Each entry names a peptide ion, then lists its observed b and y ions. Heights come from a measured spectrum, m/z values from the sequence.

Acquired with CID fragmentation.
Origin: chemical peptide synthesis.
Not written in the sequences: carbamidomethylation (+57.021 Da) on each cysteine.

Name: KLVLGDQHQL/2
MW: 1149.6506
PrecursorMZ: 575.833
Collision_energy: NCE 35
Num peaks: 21
242.19 19 b2
256.18 1 b5++
260.16 6 y2
341.25 11 b3
349.17 1 y6++
397.22 7 y3
405.71 1 y7++
446.26 15 b8++
454.34 43 b4
455.24 16 y8++
510.29 100 b9++
525.28 24 y4
626.39 56 b6
640.30 5 y5
697.33 40 y6
754.45 7 b7
810.41 41 y7
891.50 54 b8
909.48 35 y8
1019.56 1 b9
1022.56 20 y9

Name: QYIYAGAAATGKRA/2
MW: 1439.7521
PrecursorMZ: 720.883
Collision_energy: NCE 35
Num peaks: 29
246.16 6 y2
292.13 9 b2
373.22 3 y8++
374.25 8 y3
401.73 3 y9++
405.21 17 b3
431.27 9 y4
437.25 5 y10++
518.78 13 y11++
532.32 20 y5
568.28 11 b4
575.32 23 y12++
598.31 10 b12++
603.36 38 y6
639.31 13 b5
674.39 37 y7
676.36 100 b13++
696.34 14 b6
745.43 9 y8
767.37 4 b7
802.45 76 y9
838.41 8 b8
873.49 39 y10
909.45 9 b9
1010.49 4 b10
1036.55 41 y11
1067.52 2 b11
1149.64 16 y12
1195.61 3 b12

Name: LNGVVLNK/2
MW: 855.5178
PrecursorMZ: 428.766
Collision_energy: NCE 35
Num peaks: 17
147.11 4 y1
228.13 37 b2
237.16 1 y4++
261.16 10 y2
285.16 6 b3
286.69 1 y5++
315.20 3 y6++
372.22 6 y7++
374.24 23 y3
384.22 12 b4
473.31 79 y4
483.29 7 b5
572.38 8 y5
596.38 4 b6
629.40 100 y6
710.42 4 b7
743.44 13 y7

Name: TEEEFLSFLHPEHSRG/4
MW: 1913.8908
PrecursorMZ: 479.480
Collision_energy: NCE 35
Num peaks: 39
152.75 1 y4+++
228.11 1 y6+++
228.62 1 y4++
231.10 5 b2
232.14 1 y2
273.80 1 y7+++
293.14 1 y5++
311.49 1 y8+++
341.67 3 y6++
360.14 5 b3
360.52 5 y9+++
389.53 19 y10+++
410.20 4 y7++
427.22 10 y11+++
456.23 2 y4
466.74 7 y8++
489.18 2 b4
519.26 1 y13+++
532.92 1 b13+++
540.27 13 y9++
562.27 7 y14+++
583.79 100 y10++
585.27 15 y5
605.29 1 y15+++
613.96 1 b15+++
617.29 1 b10++
636.25 17 b5
640.33 9 y11++
665.82 1 b11++
682.33 3 y6
713.86 3 y12++
730.34 1 b12++
749.34 4 b6
819.39 1 y7
836.37 1 b7
842.91 1 y14++
983.44 1 b8
1096.52 1 b9
1166.57 1 y10

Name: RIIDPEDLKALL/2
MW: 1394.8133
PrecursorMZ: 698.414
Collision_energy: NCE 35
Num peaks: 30
245.19 3 y2
270.19 1 b2
316.22 2 y3
336.72 2 y6++
383.28 6 b3
401.24 1 y7++
420.22 1 b7++
444.32 2 y4
449.77 1 y8++
498.30 42 b4
507.28 3 y9++
540.81 12 b9++
557.40 12 y5
563.82 13 y10++
576.32 29 b10++
595.36 4 b5
620.36 8 y11++
632.87 100 b11++
672.43 11 y6
724.40 6 b6
801.47 1 y7
839.43 18 b7
898.52 19 y8
952.51 13 b8
1013.55 1 y9
1080.60 3 b9
1126.64 1 y10
1151.64 6 b10
1239.72 1 y11
1264.73 1 b11

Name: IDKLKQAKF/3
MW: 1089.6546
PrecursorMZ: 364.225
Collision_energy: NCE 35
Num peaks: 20
166.09 9 y1
179.11 1 b3++
183.11 4 y3++
229.12 7 b2
247.14 3 y4++
294.18 2 y2
299.70 5 b5++
311.19 5 y5++
357.21 2 b3
399.25 1 b7++
431.78 29 y7++
463.30 24 b8++
470.30 2 b4
489.29 100 y8++
493.28 4 y4
598.39 5 b5
621.37 1 y5
726.45 1 b6
734.46 1 y6
797.49 1 b7

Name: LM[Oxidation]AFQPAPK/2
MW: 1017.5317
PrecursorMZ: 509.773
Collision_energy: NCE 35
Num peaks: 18
147.11 1 y1
244.17 20 y2
261.13 16 b2
270.66 1 y5++
315.20 1 y3
332.16 9 b3
344.19 1 y6++
412.26 19 y4
453.23 14 y8++
479.23 5 b4
540.31 6 y5
607.29 9 b5
687.38 21 y6
704.34 1 b6
758.42 100 y7
775.38 10 b7
872.43 1 b8
905.45 2 y8

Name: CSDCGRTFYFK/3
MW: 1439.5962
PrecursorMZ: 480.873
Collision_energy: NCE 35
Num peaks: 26
147.11 3 y1
229.13 2 y3++
248.07 8 b2
294.18 5 y2
302.66 1 y4++
353.18 3 y5++
363.10 12 b3
368.63 2 b6++
419.15 3 b7++
431.23 8 y6++
457.24 12 y3
459.75 58 y7++
492.69 1 b8++
523.13 2 b4
539.76 66 y8++
574.22 11 b9++
597.27 100 y9++
604.31 5 y4
647.75 6 b10++
705.36 5 y5
736.25 1 b6
837.30 1 b7
861.46 1 y6
918.48 1 y7
984.37 1 b8
1147.43 1 b9

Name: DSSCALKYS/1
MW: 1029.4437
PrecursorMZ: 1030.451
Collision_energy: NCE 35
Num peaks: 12
290.10 1 b3
397.21 6 y3
450.13 1 b4
510.29 3 y4
521.17 8 b5
581.33 2 y5
634.25 26 b6
741.36 3 y6
762.35 7 b7
828.39 3 y7
915.42 18 y8
925.41 100 b8

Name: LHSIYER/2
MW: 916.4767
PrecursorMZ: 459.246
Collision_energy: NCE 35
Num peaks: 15
175.12 3 y1
226.14 1 b4++
251.15 54 b2
304.16 1 y2
307.67 1 b5++
334.17 1 y5++
338.18 6 b3
372.19 1 b6++
402.70 44 y6++
467.22 5 y3
580.31 11 y4
614.33 1 b5
667.34 100 y5
743.37 3 b6
804.40 1 y6